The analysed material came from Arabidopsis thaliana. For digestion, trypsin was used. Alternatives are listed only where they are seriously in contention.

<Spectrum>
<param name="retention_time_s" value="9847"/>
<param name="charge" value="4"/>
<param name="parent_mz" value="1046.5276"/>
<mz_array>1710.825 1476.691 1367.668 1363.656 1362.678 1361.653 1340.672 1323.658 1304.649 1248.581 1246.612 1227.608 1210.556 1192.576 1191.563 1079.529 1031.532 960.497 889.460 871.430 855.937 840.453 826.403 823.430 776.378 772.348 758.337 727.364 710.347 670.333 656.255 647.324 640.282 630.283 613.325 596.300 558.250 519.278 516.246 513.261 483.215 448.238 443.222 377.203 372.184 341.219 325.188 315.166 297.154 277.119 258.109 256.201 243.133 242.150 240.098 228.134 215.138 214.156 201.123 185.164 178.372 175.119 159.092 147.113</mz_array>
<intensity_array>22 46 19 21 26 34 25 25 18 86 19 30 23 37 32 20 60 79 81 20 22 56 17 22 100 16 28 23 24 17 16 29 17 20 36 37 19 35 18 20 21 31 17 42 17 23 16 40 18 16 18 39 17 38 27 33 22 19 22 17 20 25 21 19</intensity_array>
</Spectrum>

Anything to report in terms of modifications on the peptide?
Yes, this peptide carries carbamidomethylation on C29.

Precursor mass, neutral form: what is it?
4182.081 Da, found by subtracting 1.00728 from the m/z and multiplying the difference by 4.

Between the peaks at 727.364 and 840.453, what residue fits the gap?
The difference is 113.089, which corresponds to leucine or isoleucine (L/I), residue mass 113.084.

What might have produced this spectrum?
NSLQGLNISNDALEQIVQLVTNDNLDLGC(cam)AAIEQAATEK 99%

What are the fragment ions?
y7 at 776.378; y12 at 1248.581; y8 at 889.460; y9 at 960.497; y10 at 1031.532; b8 at 840.453; y14 at 1476.691; y3 at 377.203; b3 at 315.166; LQ internal at 242.150; b6-NH3 at 596.300; y11+i at 1192.576; b6 at 613.325; y5 at 519.278; y13 at 1361.653; LN internal at 228.134; y11 at 1191.563; y4 at 448.238; b12 at 1227.608; y6 at 647.324; EQ-H2O internal at 240.098; b13 at 1340.672; b13-NH3 at 1323.658; b7-NH3 at 710.347; LNI internal at 341.219; b12-NH3 at 1210.556; b7 at 727.364; b8-NH3 at 823.430; LE-CO internal at 215.138; SL internal at 201.123; b5-NH3 at 483.215; LQ-CO internal at 214.156; y1 at 147.113; b3-H2O at 297.154; EQ internal at 258.109; LE internal at 243.133; b4 at 443.222; QAAT internal at 372.184

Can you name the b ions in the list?
b3, b4, b6, b7, b8, b12 and b13.

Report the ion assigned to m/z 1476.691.
The signal at m/z 1476.691 corresponds to y14, namely the last 14 residues (DLGCAAIEQAATEK), charge 1+.